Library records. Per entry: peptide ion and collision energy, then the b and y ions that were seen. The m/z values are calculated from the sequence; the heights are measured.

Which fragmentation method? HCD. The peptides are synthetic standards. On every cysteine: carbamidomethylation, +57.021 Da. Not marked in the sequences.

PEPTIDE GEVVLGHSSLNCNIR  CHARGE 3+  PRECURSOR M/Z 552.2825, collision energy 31
175.1190 14 y1
187.0713 89 b2
281.6419 2 y4 2+
286.1397 43 b3
288.2030 3 y2
338.6634 3 y5 2+
385.2082 10 b4
395.2054 7 y6 2+
402.2459 5 y3
482.2375 5 y8 2+
550.7669 40 y9 2+
562.2766 23 y4
579.2776 52 y10 2+
627.3008 23 b12 2+
635.8197 96 y11 2+
676.3195 40 y5
685.3539 100 y12 2+
692.3726 3 b7
734.8881 72 y13 2+
779.4046 6 b8
789.4036 10 y6
866.4366 3 b9
876.4356 27 y7
963.4677 46 y8
1100.5266 5 y9
1157.5480 10 y10
1270.6321 3 y11

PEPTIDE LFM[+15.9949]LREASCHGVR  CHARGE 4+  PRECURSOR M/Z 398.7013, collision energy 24
175.1190 3 y1
234.6375 3 y4 2+
261.1598 1 b2
274.1874 1 y2
314.6528 2 y5 2+
331.2088 8 y3
357.8419 1 y9 3+
358.1689 2 y6 2+
393.6874 3 y7 2+
395.5366 4 y10 3+
444.5484 29 y11 3+
458.2087 1 y8 2+
468.2677 7 y4
493.5712 100 y12 3+
521.2792 1 b4
536.2593 1 y9 2+
592.8013 6 y10 2+
628.2984 2 y5
666.3190 4 y11 2+
715.3304 1 y6
1071.5112 1 y9

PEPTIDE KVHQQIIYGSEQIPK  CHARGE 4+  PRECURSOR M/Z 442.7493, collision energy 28
147.1128 18 y1
179.1284 1 y3 2+
228.1707 1 b2
243.1577 2 y4 2+
244.1656 100 y2
247.1477 2 b4 2+
311.1770 9 b5 2+
351.1951 3 y6 2+
357.2496 22 y3
365.2296 6 b3
367.7190 45 b6 2+
385.5487 1 b10 3+
424.2610 51 b7 2+
428.5629 1 b11 3+
461.2375 1 y8 2+
485.3082 23 y4
493.2881 2 b4
505.7927 12 b8 2+
534.3035 20 b9 2+
577.8195 12 b10 2+
614.3508 15 y5
621.3467 8 b5
638.3508 1 y11 2+
642.3408 5 b11 2+
701.3828 7 y6
702.3801 3 y12 2+
706.3701 5 b12 2+
734.4308 20 b6
758.4043 9 y7
847.5148 15 b7
921.4677 2 y8
1010.5782 3 b8
1067.5996 2 b9
1154.6317 1 b10

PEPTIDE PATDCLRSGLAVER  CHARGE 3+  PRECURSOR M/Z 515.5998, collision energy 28
169.0972 19 b2
175.1190 6 y1
237.6372 1 y4 2+
270.1448 3 b3
294.1792 1 y5 2+
304.1616 1 y2
385.1718 3 b4
403.2299 1 y3
407.6974 1 b7 2+
444.2565 1 y8 2+
451.2134 1 b8 2+
474.2671 3 y4
500.7986 2 y9 2+
536.2662 1 b10 2+
545.2025 1 b5
571.7848 2 b11 2+
580.8138 18 y10 2+
587.3511 1 y5
621.3190 1 b12 2+
638.3273 14 y11 2+
644.3726 1 y6
685.8403 1 b13 2+
688.8512 100 y12 2+
724.3698 83 y13 2+
731.4046 2 y7
1142.5623 1 b11
1241.6307 1 b12

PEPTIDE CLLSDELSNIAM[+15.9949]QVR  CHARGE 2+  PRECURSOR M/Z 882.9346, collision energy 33
175.1190 28 y1
274.1220 100 b2
274.1874 9 y2
387.2061 44 b3
402.2459 12 y3
549.2814 14 y4
620.3185 33 y5
718.3076 8 b6
847.4454 14 y7
934.4775 41 y8
1047.5615 19 y9
1176.6041 9 y10
1291.6311 15 y11
1378.6631 36 y12
1491.7472 16 y13

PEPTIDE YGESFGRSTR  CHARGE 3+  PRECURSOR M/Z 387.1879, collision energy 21
175.1190 1 y1
221.0921 5 b2
288.6642 2 y5 2+
350.1347 1 b3
362.1985 2 y6 2+
363.1987 1 y3
405.7145 14 y7 2+
470.2358 25 y8 2+
498.7465 100 y9 2+

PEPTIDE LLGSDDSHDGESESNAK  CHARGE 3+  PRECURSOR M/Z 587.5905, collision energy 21
147.1128 1 y1
227.1754 20 b2
284.1969 1 b3
371.2289 1 b4
419.2249 1 y4
563.7360 1 b11 2+
580.7444 2 y11 2+
601.2828 1 b6
635.2995 1 y6
638.2578 1 y12 2+
695.7713 2 y13 2+
739.2873 3 y14 2+
767.7980 100 y15 2+
821.3635 1 y8
824.3401 11 y16 2+
936.3905 1 y9

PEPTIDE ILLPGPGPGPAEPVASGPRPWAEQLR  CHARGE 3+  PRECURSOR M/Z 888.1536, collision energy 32
175.1190 19 y1
227.1754 61 b2
288.2030 14 y2
340.2595 7 b3
416.2616 8 y3
450.2403 1 y7 2+
494.3337 2 b5
605.3280 2 y10 2+
616.3413 3 y5
648.8440 3 y11 2+
684.3625 3 y12 2+
733.8968 2 y13 2+
782.4232 78 y14 2+
802.4206 2 y6
846.9445 23 y15 2+
882.4630 15 y16 2+
899.4734 8 y7
930.9894 73 y17 2+
959.5001 34 y18 2+
970.5720 17 b11
1008.0265 100 y19 2+
1036.5372 49 y20 2+
1085.0636 42 y21 2+
1113.5743 35 y22 2+
1152.6272 1 y9
1162.1007 96 y23 2+
1209.6487 2 y10
1218.6428 5 y24 2+
1563.8390 2 y14
1692.8816 2 y15

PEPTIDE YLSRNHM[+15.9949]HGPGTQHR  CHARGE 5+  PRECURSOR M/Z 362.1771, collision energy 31
156.5926 26 y2 2+
175.1190 85 y1
232.4576 7 y6 3+
271.1457 7 y4 2+
299.6564 10 y5 2+
312.1779 100 y2
348.1828 26 y6 2+
376.6935 28 y7 2+
440.2365 54 y3
445.2230 27 y8 2+
541.2841 22 y4
598.3056 54 y5
695.3583 21 y6
752.3798 33 y7

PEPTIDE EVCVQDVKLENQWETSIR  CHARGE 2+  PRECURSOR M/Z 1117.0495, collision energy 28
175.1190 24 y1
229.1183 7 b2
288.2030 8 y2
375.2350 12 y3
389.1489 58 b3
476.2827 28 y4
488.2173 24 b4
605.3253 17 y5
616.2759 8 b5
702.3675 6 y11 2+
731.3029 37 b6
751.9017 24 y12 2+
791.4046 24 y6
809.4152 8 y13 2+
830.3713 25 b7
873.4445 16 y14 2+
919.4632 12 y7
922.9787 21 y15 2+
1002.9940 51 y16 2+
1033.5061 52 y8
1052.5282 13 y17 2+
1071.5503 29 b9
1162.5487 66 y9
1200.5929 18 b10
1275.6328 100 y10
1403.7278 94 y11
1502.7961 48 y12
1617.8231 34 y13
1628.7737 5 b13
1745.8817 27 y14
1757.8163 5 b14
1844.9501 6 y15

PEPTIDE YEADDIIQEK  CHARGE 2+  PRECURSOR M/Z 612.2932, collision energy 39
147.1128 82 y1
276.1554 31 y2
293.1132 100 b2
364.1503 10 b3
404.2140 65 y3
517.2980 52 y4
630.3821 16 y5
745.4091 19 y6
860.4360 24 y7
931.4731 34 y8
1060.5157 10 y9

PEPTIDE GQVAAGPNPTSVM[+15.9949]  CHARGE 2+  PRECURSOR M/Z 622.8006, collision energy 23
166.0532 75 y1
186.0873 52 b2
265.1216 23 y2
285.1557 40 b3
352.1537 13 y3
356.1928 39 b4
427.2299 45 b5
484.2514 16 b6
550.2542 66 y5
695.3471 20 b8
761.3498 35 y7
818.3713 100 y8
889.4084 53 y9
893.4476 19 b10
960.4455 40 y10
980.4796 16 b11
1059.5139 9 y11
1079.5480 39 b12

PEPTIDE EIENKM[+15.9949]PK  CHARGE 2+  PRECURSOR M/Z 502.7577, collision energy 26
147.1128 49 y1
243.1339 26 b2
244.1656 23 y2
381.6944 20 y6 2+
391.2010 20 y3
438.2364 46 y7 2+
519.2960 20 y4
633.3389 59 y5
762.3815 100 y6